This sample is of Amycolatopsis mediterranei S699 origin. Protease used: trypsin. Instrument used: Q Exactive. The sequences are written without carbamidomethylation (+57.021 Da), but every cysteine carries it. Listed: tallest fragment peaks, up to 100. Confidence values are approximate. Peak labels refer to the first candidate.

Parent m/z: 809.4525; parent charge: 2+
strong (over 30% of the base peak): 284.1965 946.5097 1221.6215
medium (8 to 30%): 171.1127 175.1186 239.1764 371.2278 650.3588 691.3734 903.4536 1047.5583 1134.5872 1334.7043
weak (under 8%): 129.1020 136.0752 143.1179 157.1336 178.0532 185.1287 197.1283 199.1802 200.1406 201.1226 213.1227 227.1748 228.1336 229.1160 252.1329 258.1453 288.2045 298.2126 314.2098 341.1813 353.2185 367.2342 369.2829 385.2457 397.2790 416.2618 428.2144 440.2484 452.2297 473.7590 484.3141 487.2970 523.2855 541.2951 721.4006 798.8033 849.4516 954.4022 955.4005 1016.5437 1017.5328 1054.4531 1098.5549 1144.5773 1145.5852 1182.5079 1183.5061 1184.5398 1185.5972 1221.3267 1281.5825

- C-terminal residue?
  The residue is arginine (R).

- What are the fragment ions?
  y1 +R 175.12
y2 +L 288.20
y4 +GA 416.26
y5 +A 487.30
y6 +Y 650.36
y7 +A 721.40
y8 +Q 849.45
y9 +P 946.51
y9^2+ 473.76
y10 +T 1047.56
y11 +S 1134.59
y12 +S 1221.62
y13 +L 1334.70
b2 +VA 171.11
b3 +I 284.20
b4 +L 397.28
b5 +S 484.31
a2 143.12
a4 369.28
internal-AI-CO 157.13
internal-AI 185.13
internal-IL-CO 199.18
internal-LS 201.12
internal-IL 227.17
internal-AIL 298.21
internal-ILS 314.21
internal-AILS 385.25
imm(Y) 136.08

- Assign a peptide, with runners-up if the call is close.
  1. VAILSSTPQAYAGALR (secure)

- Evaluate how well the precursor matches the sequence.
  A theoretical m/z of 809.4516 puts the error at +1.1 ppm.

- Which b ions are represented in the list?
  b2, b3, b4 and b5.

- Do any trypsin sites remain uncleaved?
  The peptide contains none.

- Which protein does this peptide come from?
  NADH-dependent dihydrogenase (RAM_03140, A0A9R0U632), residues 3 to 18.